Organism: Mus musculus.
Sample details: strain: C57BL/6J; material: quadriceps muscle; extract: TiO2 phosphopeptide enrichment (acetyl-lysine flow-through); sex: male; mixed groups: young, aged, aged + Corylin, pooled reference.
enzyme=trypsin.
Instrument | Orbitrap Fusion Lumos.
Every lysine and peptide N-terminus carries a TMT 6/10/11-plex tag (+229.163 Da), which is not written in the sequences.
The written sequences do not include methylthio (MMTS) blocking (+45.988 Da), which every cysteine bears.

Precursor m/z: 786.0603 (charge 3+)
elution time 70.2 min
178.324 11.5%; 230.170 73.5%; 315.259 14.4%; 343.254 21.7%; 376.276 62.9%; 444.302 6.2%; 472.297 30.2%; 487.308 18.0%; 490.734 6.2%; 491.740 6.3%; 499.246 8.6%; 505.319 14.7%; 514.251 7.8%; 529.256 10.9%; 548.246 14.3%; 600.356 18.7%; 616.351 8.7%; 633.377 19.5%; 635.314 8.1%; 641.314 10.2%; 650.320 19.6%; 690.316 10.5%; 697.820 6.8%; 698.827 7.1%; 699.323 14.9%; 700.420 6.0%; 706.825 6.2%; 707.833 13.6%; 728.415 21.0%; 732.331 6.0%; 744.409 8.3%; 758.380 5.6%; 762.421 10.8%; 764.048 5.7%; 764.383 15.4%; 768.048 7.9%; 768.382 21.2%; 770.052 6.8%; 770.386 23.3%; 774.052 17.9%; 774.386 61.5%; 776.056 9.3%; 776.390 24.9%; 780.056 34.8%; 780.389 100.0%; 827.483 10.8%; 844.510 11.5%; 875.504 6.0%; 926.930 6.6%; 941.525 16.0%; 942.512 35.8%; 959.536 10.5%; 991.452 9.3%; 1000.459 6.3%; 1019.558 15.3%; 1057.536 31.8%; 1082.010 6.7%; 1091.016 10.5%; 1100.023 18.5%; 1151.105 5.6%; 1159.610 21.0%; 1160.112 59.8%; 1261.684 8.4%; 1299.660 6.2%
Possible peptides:
#1 LEQQVDDLEGSLEQEK with a potassium ion in place of a proton (+37.956 Da); the site is not settled, very likely, 90%
Precursor neutral mass: 2355.159 Da
Explained peaks: 230.17 cleaved tag; 315.26 a(1); 343.25 b(1); 376.28 y(1); 444.30 a(2); 472.30 b(2); 487.31 y(2)-H2O; 505.32 y(2); 600.36 b(3); 616.35 y(3)-NH3; 633.38 y(3); 641.31 y(9)-H2O 2+; 650.32 y(9) 2+; 698.83 y(10)-H2O 2+; 699.32 y(10)-NH3 2+; 700.42 a(4); 707.83 y(10) 2+; 728.42 b(4); 744.41 y(4)-H2O; 762.42 y(4); 780.06 precursor-H2O 3+; 780.39 precursor-NH3 3+; 827.48 b(5); 875.50 y(5); 942.51 b(6); 1019.56 y(7); 1057.54 b(7)